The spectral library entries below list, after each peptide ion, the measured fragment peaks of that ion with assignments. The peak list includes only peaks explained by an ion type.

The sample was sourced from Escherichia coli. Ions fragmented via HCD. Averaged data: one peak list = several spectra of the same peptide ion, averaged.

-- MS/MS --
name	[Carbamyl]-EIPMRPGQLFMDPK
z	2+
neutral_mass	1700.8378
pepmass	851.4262
# M/Z	INTENSITY	assignment
101.108	2	immonium K
102.055	1	immonium E
120.081	3	immonium F
129.102	14	y1-H2O
130.086	3	y1-NH3
145.061	2	a1
147.113	13	y1
173.056	12	b1
226.155	16	y2-H2O
227.139	2	y2-NH3
244.165	100	y2
286.139	2	b2
359.192	2	y3
385.202	1	int(PMR)
490.233	1	y4
637.300	1	y5
670.333	2	b5
700.346	1	y12-NH3++
708.859	3	y12++
765.401	4	y13++
842.912	1	precursor-NH3++
952.465	1	b8
1032.518	2	y9
1037.555	1	a9
1065.551	2	b9
1184.624	1	a10
1212.619	2	b10
1315.661	2	a11
1343.663	2	b11
1441.661	5	b12-NH3
1458.686	37	b12
Probability: 99%

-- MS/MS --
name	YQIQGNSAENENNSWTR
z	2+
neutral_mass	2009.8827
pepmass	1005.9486
# M/Z	INTENSITY	assignment
101.072	4	immonium Q
136.075	76	immonium Y
159.092	7	immonium W
175.118	15	y1
275.102	12	b2-NH3
292.128	100	b2
316.128	12	int(NNS)
405.214	12	b3
445.229	37	y3-NH3
533.272	3	b4
549.280	10	y4
663.320	6	y5
777.365	9	y6
906.405	9	y7
1020.452	17	y8
1149.497	8	y9
1150.501	9	y9 M+1
1220.518	12	y10
1307.570	12	y11
1421.625	4	y12
1478.628	26	y13
1589.658	6	y14-NH3
1606.676	3	y14
1607.675	4	y14 M+1
1719.772	6	y15
Probability: 99%

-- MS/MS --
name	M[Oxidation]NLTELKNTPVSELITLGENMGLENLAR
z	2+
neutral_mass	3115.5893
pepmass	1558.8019
# M/Z	INTENSITY	assignment
188.103	3	int(NT-CO)
197.128	7	int(PV)
216.098	6	int(NT)
246.156	6	y2
266.150	2	int(PVS-H2O)
284.160	6	int(PVS)
295.140	1	int(NTP-H2O)
313.151	2	int(NTP)
330.167	3	int(SEL)
359.240	2	y3
412.220	5	b4-CH4SO
413.203	10	int(PVSE)
473.284	9	y4
526.288	18	int(PVSEL)
602.327	7	y5
639.372	13	int(PVSELI)
715.410	3	y6
772.432	14	y7
903.472	8	y8
1017.515	15	y9
1028.542	8	y19++
1127.582	3	y21-NH3++
1146.557	15	y10
1186.561	5	y11-NH3
1203.579	100	y11
1316.664	31	y12
1399.704	3	y13-H2O
1400.694	4	y13-NH3
1417.711	72	y13
1513.768	3	y14-NH3
1530.795	31	y14
1643.882	15	y15
1772.919	6	y16
1859.955	13	y17
2056.068	4	y19
2271.159	28	y21
Probability: 99%

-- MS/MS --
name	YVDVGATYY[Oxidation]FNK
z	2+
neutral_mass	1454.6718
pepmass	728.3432
# M/Z	INTENSITY	assignment
120.081	7	immonium F
129.102	15	y1-H2O
130.086	5	y1-NH3
136.076	100	immonium Y
147.113	9	y1
157.097	2	int(VG)
212.103	4	int(GAT-H2O)
228.134	2	int(VGA)
230.113	6	int(GAT)
235.144	71	a2
237.123	4	int(TY-CO)
244.129	4	y2-NH3
261.156	11	y2
262.118	2	int(FN)
263.139	18	b2
265.118	4	int(TY)
272.124	7	int(DVG)
299.139	3	int(Y[Oxidation]F-CO)
315.133	2	int(YY[Oxidation]-CO)
327.133	4	int(Y[Oxidation]F)
343.129	4	int(YY[Oxidation])
343.162	5	int(DVGA)
378.166	26	b3
391.198	2	y3-NH3
393.176	2	int(GATY)
408.224	11	y3
426.201	4	y6++
490.198	2	int(YY[Oxidation]F)
587.282	7	y4
750.342	3	y5
851.393	3	y6
979.453	7	y8
1193.547	5	y10
Probability: 99%